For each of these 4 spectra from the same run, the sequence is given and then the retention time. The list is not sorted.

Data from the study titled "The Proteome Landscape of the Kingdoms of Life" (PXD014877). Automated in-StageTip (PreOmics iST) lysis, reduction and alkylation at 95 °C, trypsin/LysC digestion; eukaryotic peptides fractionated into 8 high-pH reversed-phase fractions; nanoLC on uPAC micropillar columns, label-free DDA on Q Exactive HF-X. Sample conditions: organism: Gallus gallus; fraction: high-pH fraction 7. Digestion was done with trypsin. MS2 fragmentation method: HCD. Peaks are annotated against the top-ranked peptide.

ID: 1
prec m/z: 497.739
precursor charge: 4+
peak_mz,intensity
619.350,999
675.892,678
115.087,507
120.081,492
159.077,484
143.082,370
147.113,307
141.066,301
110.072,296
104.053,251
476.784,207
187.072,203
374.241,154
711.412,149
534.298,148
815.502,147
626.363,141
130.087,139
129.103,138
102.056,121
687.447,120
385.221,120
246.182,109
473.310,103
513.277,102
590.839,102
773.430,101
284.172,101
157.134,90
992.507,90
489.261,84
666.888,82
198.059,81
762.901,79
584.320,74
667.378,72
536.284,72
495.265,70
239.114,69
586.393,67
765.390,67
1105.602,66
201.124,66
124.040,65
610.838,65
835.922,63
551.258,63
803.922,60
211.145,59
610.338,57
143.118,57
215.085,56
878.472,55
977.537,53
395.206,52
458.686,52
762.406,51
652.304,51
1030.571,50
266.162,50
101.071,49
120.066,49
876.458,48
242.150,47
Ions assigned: 147.113 y1; 284.172 y2; 385.221 y3; 513.277 y4; 626.363 y5; 773.430 y6; 1030.571 y9; 584.320 y10^2; 762.406 y13^2; 835.922 y14^2; 187.072 b2; 129.103 y1-H2O; 130.087 y1-NH3; 266.162 y2-H2O; 495.265 y4-H2O; 803.922 y14-CH4SO^2; 159.077 a2; 395.206 internal HGSL; 101.071 Imm-Q; 102.056 Imm-E; 104.053 Imm-M; 110.072 Imm-H; 120.081 Imm-F; 762.901 y13^2+i
Sequence: GEMM[Oxidation]DLQHGSLFLQTHK
ID confidence: fairly high
Alternatives: GEM[Oxidation]MDLQHGSLFLQTHK (very low)
RT: 104.8 min

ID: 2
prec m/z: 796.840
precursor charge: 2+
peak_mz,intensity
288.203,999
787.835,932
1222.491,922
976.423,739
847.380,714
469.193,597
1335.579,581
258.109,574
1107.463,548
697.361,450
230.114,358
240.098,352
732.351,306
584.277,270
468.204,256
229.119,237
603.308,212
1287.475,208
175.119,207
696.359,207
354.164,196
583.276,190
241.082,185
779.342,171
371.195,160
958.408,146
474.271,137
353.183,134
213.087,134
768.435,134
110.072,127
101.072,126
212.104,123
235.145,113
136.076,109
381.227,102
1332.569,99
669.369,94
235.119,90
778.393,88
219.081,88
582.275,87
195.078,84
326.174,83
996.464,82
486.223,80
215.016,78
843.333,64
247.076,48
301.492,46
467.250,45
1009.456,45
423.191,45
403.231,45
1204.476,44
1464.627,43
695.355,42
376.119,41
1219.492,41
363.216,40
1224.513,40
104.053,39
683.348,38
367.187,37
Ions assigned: 175.119 y1; 288.203 y2; 403.231 y3; 474.271 y4; 603.308 y5; 732.351 y6; 847.380 y7; 976.423 y8; 1107.463 y9; 1222.491 y10; 1335.579 y11; 1464.627 y12; 258.109 b2; 371.195 b3; 486.223 b4; 958.408 y8-H2O; 1204.476 y10-H2O; 240.098 b2-H2O; 241.082 b2-NH3; 353.183 b3-H2O; 354.164 b3-NH3; 468.204 b4-H2O; 469.193 b4-NH3; 843.333 b7-H2O; 1287.475 b11-H2O; 101.072 a1; 230.114 a2; 787.835 parent-H2O^2; 219.081 internal DM-CO; 229.119 internal ID; 247.076 internal DM; 376.119 internal DME; 104.053 Imm-M
Sequence: QEIDMEDEEADLR
ID confidence: high
RT: 89.8 min

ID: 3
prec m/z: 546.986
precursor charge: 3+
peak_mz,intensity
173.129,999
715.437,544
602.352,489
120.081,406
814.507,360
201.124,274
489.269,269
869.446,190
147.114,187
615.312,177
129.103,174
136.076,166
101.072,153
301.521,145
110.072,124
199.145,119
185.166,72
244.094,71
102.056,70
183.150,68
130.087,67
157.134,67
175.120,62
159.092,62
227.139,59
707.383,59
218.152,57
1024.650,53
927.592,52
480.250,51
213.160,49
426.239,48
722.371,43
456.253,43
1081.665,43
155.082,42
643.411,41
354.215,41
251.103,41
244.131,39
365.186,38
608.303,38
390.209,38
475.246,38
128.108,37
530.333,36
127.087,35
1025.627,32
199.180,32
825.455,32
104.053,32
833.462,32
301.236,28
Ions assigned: 147.114 y1; 489.269 y4; 602.352 y5; 715.437 y6; 814.507 y7; 927.592 y8; 1024.650 y9; 1081.665 y10; 201.124 b2; 615.312 b7; 825.455 b9; 129.103 y1-H2O; 130.087 y1-NH3; 426.239 b5-H2O; 173.129 a2; 127.087 internal GP-CO; 155.082 internal GP; 185.166 internal LV-CO; 213.160 internal LV; 244.094 internal DQ; 244.131 internal VSG; 101.072 Imm-Q
Sequence: TVSGVNGPLVILDQVK
ID confidence: high
RT: 170.1 min

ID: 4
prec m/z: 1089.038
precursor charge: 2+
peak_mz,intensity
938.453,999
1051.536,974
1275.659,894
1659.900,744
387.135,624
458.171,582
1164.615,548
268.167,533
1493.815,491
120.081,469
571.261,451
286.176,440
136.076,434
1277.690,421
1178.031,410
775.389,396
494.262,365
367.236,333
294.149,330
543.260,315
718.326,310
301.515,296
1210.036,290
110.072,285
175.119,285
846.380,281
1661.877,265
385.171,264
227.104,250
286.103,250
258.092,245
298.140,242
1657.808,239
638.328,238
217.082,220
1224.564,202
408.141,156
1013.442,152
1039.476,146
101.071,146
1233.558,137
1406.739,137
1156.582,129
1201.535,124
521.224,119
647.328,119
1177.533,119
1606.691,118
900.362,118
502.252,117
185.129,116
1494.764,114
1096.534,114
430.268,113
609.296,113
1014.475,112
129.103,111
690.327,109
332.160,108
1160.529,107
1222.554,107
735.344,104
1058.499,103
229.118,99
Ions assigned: 175.119 y1; 647.328 y5; 775.389 y6; 938.453 y7; 1051.536 y8; 1164.615 y9; 1277.690 y10; 1406.739 y11; 229.118 b2; 521.224 b4; 900.362 b7; 1013.442 b8; 408.141 internal DYE; 101.071 Imm-Q; 136.076 Imm-Y
Sequence: IDYEYSELILYQNQVMR
ID confidence: high
RT: 167.9 min